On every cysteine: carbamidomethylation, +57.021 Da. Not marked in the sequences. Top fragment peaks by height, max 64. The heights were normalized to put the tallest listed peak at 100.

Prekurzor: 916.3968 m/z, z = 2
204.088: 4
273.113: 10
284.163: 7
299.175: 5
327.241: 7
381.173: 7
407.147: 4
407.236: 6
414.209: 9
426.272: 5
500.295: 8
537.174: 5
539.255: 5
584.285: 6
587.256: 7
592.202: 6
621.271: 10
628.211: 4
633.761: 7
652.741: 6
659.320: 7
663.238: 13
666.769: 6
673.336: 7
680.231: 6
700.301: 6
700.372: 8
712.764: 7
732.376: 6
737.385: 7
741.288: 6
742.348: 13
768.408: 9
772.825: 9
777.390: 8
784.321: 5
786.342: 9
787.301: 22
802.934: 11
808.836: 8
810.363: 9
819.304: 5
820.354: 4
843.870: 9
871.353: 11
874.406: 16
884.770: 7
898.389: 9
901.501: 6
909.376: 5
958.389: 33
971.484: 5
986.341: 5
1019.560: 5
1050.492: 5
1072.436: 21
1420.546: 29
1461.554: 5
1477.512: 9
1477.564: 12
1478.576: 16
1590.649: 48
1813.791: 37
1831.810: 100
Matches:
#1 AGLIGSCTNSSYEDMAR [99%]
Modified residues: only the fixed ones; Chemical formula: C73H118N22O29S2; Monoisotopic mass: 1830.7876 Da; Mass error: -4.7 ppm; Share of listed intensity explained: 36%; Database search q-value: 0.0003; Protein match: Aconitate hydratase, mitochondrial (CHLRE_01g042750v5, A0A2K3E7I5); Location: 420-436; Protein's organism: Chlamydomonas reinhardtii; Order not shown by the fragments: A1-L3, S6-C7, E13-R17
Fragment annotation: y5 at 621.271, y6 at 784.321, y7 at 871.353, y8 at 958.389, y9 at 1072.436, y12 at 1420.546, y13 at 1477.564, y14 at 1590.649, b7 at 659.320, b9 at 874.406, y14-17^2 at 787.301, y15-17^2 at 843.870, b8-18 at 742.348, y13+i at 1478.576

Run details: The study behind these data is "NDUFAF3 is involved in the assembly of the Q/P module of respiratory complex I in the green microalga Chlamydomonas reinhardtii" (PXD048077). The specimen is from Chlamydomonas reinhardtii. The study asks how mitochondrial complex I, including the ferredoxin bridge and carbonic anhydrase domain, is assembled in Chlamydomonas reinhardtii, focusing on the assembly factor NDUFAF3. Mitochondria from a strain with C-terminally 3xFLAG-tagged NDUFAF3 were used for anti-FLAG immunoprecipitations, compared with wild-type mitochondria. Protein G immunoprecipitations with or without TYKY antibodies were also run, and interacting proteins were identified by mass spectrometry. Sample details: material: purified mitochondria; extract: immunoprecipitation eluate. For digestion, trypsin was used. Analysis was carried out on Q Exactive.